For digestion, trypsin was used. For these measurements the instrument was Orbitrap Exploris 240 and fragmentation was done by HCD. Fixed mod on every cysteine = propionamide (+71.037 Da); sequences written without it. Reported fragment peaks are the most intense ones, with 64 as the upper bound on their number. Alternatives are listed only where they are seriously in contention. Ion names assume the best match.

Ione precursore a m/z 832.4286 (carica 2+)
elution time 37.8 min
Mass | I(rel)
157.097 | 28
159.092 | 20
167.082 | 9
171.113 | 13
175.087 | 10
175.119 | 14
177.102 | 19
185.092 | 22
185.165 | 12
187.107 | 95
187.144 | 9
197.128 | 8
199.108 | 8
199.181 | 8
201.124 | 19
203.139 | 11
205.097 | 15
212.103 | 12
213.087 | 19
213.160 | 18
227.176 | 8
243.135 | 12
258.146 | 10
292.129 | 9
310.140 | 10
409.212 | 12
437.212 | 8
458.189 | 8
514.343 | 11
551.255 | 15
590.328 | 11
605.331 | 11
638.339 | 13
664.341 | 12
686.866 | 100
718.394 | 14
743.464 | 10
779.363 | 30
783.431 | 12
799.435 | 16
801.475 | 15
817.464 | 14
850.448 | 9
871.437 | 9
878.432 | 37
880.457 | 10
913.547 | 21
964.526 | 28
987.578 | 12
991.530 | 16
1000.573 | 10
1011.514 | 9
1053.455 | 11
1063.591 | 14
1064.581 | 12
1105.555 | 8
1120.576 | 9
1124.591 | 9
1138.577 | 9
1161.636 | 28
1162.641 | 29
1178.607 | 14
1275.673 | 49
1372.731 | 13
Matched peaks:
  590.328 y4
  718.394 y5 +Q
  817.464 y6 +V
  964.526 y7 +F
  1063.591 y8 +V
  1178.607 y9 +D
  1275.673 y10 +P
  638.339 y10^2
  1372.731 y11 +P
  686.866 y11^2
  205.097 b2 +GF
  292.129 b3 +S
  258.146 y2-NH3
  177.102 a2
  310.140 internal PPD
  159.092 immonium W
Match: GFSPPDVFVQW(+15.99)LQK
Confidence in the match: 75%